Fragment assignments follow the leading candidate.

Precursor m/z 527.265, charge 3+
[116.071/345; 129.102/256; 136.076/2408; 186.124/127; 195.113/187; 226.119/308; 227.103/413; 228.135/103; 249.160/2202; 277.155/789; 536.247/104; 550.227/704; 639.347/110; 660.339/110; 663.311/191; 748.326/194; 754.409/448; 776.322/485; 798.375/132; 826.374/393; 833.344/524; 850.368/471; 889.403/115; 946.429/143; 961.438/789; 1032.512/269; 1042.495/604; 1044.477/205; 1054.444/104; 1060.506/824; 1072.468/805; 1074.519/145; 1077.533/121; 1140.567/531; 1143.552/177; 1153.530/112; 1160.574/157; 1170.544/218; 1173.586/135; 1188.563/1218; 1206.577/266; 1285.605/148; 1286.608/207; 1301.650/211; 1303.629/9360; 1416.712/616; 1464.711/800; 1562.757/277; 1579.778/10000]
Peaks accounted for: 116.071 [y1] | 136.076 [imm. Y] | 186.124 [int(GK)] | 226.119 [y2-18] | 227.103 [y2-17] | 228.135 [int(VQ)] | 249.160 [a2] | 277.155 [b2] | 550.227 [int(YDRD)] | 639.347 [y6-18] | 754.409 [y7] | 798.375 [a6] | 826.374 [b6] | 1140.567 [y10] | 1286.608 [y11-17] | 1303.629 [y11] | 1416.712 [y12] | 1464.711 [b12] | 1579.778 [parent]
Peptide matches:
1. YIYDRDPEGKVQP	0.90
Modifications: none | Calculated mass: 1578.7678 Da | Matched intensity: 76% | Backbone bonds with an ion: 5 of 12 | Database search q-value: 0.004 | Source protein: Cysteine-rich protein 2 (CRIP2, P52943) | Position in protein: 196-208 | Measured neutral mass: 1578.773 Da

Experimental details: This one is from Homo sapiens. Recorded for this sample: run type: fraction series; strain: SK-N-MC expressing HLA-A*02:01; material: cells; health: Ewing sarcoma; treatment: untreated; extract: HLA class I peptides (bb7.2 immunoprecipitation); fraction: 4. The peptides were analyzed without enzymatic digestion. Analysis was carried out on Orbitrap Fusion.